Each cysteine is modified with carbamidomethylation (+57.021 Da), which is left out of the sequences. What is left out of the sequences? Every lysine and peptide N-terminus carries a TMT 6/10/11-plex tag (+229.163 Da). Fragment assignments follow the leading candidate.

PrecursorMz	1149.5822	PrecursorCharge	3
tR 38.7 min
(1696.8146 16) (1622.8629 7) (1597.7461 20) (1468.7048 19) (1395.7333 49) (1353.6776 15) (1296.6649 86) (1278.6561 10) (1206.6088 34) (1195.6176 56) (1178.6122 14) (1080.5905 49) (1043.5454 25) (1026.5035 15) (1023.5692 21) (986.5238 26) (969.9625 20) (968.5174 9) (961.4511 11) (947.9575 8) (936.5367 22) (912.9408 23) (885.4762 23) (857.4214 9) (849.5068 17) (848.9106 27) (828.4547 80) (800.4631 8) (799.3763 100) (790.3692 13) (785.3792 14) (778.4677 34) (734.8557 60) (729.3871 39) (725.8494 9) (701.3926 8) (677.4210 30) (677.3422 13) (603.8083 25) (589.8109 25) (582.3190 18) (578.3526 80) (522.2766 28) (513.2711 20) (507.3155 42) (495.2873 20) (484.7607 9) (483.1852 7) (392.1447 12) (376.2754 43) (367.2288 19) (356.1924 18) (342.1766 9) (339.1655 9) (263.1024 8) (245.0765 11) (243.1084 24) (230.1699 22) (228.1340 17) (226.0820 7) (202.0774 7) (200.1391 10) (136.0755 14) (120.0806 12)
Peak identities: y1 376.2754 | y2 507.3155 | y3 578.3526 | y4 677.4210 | y5 778.4677 | y6 849.5068 | y7 936.5367 | y8 1023.5692 | y9 1080.5905 | y10 1195.6176 | y11 1296.6649 | y12 1395.7333 | y14 1622.8629 | b1 367.2288 | b2 495.2873 | b3 582.3190 | b4 729.3871 | b5 828.4547 | b6 885.4762 | b7 986.5238 | b8 1043.5454 | b8++ 522.2766 | b9 1206.6088 | b9++ 603.8083 | b10 1353.6776 | b10++ 677.3422 | b11 1468.7048 | b11++ 734.8557 | b12 1597.7461 | b12++ 799.3763 | b13 1696.8146 | b13++ 848.9106 | b14++ 912.9408 | b15++ 969.9625 | b16++ 1026.5035 | y11-H2O 1278.6561 | b4-H2O++ 356.1924 | b7-H2O 968.5174 | b7-H2O++ 484.7607 | b8-H2O++ 513.2711 | b11-H2O++ 725.8494 | b12-H2O++ 790.3692 | b15-NH3++ 961.4511 | a4 701.3926 | a5 800.4631 | a9 1178.6122 | internal VQ-CO 200.1391 | internal VQ 228.1340 | internal QN 243.1084 | internal DE 245.0765 | internal FD 263.1024 | internal VQN 342.1766 | internal FDE 392.1447 | internal GYFD 483.1852 | F immonium 120.0806 | Y immonium 136.0755 | whole tag 230.1699
Shortlist:
  HQSFVGTGYFDEVQNIVTN[+0.9840]GSSATVAMK	0.99
PTMs: deamidation on N19
Theoretical neutral mass: 3445.7230 Da
Mass error: +0.5 ppm
Intensity explained: 95%
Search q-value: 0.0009
Measured neutral mass: 3445.725 Da
Order not fixed by the main ion series: none

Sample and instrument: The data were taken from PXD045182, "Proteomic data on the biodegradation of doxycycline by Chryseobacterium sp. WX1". The sample is from Chryseobacterium sp. P567. Cells lysed in 8 M urea/1% SDS with sonication, BCA quantified, reduced, alkylated, digested; peptides TMT-labelled, pooled, fractionated by high-pH C18 UPLC; fractions analysed on Orbitrap Exploris 480. Recorded for this sample: strain: WX1; material: cells; time: 24 h; medium: doxycycline degradation medium. Cleavage enzyme: trypsin. Instrument: Orbitrap Exploris 480, HCD.